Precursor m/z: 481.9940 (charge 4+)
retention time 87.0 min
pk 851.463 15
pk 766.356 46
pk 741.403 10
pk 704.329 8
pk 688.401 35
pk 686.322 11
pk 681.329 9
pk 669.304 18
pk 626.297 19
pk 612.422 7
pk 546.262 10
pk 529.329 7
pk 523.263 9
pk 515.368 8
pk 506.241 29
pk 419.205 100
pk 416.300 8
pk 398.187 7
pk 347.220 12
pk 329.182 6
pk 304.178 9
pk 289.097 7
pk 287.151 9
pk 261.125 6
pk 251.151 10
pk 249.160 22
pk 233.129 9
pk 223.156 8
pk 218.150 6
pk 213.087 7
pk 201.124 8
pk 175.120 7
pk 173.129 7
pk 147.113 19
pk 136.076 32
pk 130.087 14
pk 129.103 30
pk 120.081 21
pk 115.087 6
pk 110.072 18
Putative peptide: RFDFRPKPDPYC(cam)QAK 0.99
Mods: carbamidomethylation on C12 | Chemical formula: C87H129N25O23S | Matched intensity: 61% | Cleavages seen: 7 of 14 | Species: Homo sapiens | Stretches of unproven order: R1-F2, F4-D9, C12-Q13
Assigned peaks:
120.081	F immonium
129.103	y1-18
130.087	y1-17
136.076	Y immonium
147.113	y1
201.124	y2-17
213.087	int(PD)
218.150	y2
233.129	int(PY-28)
261.125	int(PY)
287.151	b2-17
289.097	int(C(cam)Q)
304.178	b2
329.182	y3-17
419.205	b3
506.241	y4
529.329	int(FRPK)
669.304	y5
766.356	y6
Probable co-eluting peptide: HIM(ox)IDLGTGNNNK, charge 3, m/z 481.57; its peaks: b2 251.151, b3 398.187, y5 546.262, b5 626.297, y7 704.329

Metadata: Sample organism: Homo sapiens. Sample conditions: strain: HEK293T; material: cells; method: Q Exactive, data-dependent MS/MS. Digestion: trypsin. Fragmented using HCD.